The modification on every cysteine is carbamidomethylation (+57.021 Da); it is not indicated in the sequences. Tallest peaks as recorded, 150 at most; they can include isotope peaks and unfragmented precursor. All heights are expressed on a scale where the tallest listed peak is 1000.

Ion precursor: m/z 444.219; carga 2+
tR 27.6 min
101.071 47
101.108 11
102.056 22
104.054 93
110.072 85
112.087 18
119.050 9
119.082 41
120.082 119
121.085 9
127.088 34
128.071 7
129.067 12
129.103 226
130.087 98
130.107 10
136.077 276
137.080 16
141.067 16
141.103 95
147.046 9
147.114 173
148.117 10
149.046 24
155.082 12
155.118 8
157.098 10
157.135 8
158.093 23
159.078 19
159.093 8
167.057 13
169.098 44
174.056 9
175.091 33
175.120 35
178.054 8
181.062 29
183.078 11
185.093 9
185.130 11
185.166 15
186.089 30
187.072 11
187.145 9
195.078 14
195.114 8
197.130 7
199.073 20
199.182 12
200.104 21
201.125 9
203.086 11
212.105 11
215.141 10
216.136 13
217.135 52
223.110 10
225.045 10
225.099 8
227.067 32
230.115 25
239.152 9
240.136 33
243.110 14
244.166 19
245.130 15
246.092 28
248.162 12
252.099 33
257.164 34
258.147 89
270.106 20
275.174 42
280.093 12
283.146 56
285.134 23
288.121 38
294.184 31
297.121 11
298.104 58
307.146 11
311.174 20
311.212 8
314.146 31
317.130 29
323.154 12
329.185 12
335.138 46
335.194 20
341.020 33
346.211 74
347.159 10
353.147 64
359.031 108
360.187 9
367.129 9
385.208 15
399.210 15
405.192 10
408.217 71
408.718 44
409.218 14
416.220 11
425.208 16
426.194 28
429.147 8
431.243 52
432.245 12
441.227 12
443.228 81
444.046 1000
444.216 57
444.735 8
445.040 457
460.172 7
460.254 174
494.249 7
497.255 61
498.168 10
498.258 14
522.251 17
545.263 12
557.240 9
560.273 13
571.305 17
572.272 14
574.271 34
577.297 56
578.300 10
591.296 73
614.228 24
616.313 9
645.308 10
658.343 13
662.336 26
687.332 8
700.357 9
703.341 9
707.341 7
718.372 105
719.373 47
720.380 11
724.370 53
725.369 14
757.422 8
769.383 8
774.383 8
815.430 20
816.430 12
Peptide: YFNQSTK, probability 0.95
Modifications: none
Elemental formula: C40H58N10O13
Monoisotopic mass: 886.4185 Da
Bond coverage: 5 of 6
Protein: CDP-diacylglycerol--inositol 3-phosphatidyltransferase (A0A8R2QYG4)
Precursor neutral mass: 886.423 Da
Order not fixed by the main ion series: N3-Q4
Interpreted peaks: 147.11: y1+, 248.16: y2+, 335.19: y3+, 577.30: y5+, 724.37: y6+, 129.10: y1-H2O+, 130.09: y1-NH3+, 560.27: y5-NH3+, 707.34: y6-NH3+, 283.15: a2+, 444.22: p++, 101.07: immonium Q, 101.11: immonium K, 120.08: immonium F, 136.08: immonium Y, 121.09: immonium F 13C, 130.11: y1-H2O+ 13C, 137.08: immonium Y 13C, 148.12: y1+ 13C, 578.30: y5+ 13C, 725.37: y6+ 13C

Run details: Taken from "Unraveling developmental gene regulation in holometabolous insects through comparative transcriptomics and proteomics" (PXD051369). Species of origin: Bombyx mori. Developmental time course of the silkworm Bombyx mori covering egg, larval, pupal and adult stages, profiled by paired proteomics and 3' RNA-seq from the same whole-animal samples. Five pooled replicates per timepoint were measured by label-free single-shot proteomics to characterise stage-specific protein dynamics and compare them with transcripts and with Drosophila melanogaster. Experimental condition: material: whole animal; time: egg, freshly laid (white); stage: egg. The sample was digested using trypsin. Precursors were fragmented using HCD; instrument: Orbitrap Exploris 480.